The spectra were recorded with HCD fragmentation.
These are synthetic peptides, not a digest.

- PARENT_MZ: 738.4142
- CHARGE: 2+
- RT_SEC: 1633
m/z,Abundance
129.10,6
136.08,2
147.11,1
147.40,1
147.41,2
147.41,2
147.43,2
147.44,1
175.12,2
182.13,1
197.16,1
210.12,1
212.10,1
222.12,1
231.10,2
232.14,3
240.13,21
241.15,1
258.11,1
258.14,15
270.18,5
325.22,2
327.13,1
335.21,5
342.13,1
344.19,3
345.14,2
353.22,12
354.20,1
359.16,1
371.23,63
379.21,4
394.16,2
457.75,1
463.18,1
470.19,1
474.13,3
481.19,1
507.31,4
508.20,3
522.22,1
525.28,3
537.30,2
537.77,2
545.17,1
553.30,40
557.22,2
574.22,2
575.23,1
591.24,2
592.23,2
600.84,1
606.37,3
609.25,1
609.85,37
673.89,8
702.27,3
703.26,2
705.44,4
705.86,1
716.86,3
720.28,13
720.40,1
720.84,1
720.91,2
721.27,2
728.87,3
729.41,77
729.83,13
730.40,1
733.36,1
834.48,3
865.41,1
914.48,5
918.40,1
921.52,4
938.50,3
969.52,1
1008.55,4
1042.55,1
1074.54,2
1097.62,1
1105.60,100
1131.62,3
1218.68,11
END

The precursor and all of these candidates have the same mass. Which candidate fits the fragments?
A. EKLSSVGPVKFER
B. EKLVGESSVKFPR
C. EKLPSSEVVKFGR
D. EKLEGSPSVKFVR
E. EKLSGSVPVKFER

C. b and y ions matched: 8 for A, 8 for B, 18 for C, 8 for D and 8 for E.

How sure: confident, 99%
Annotated peaks:
- y1+, 175.12
- y2+, 232.14
- b2-H2O+, 240.13
- b2+, 258.14
- b3-NH3+, 354.20
- b3+, 371.23
- y3+, 379.21
- y4+, 507.31
- b5-H2O+, 537.30
- y10++, 553.30
- y11-H2O++, 600.84
- y5+, 606.37
- y11++, 609.85
- y12++, 673.89
- y6+, 705.44
- precursor-H2O++, 729.41
- y7+, 834.48
- y8+, 921.52
- b9+, 969.52
- y9+, 1008.55
- b10+, 1097.62
- y10+, 1105.60
- y11+, 1218.68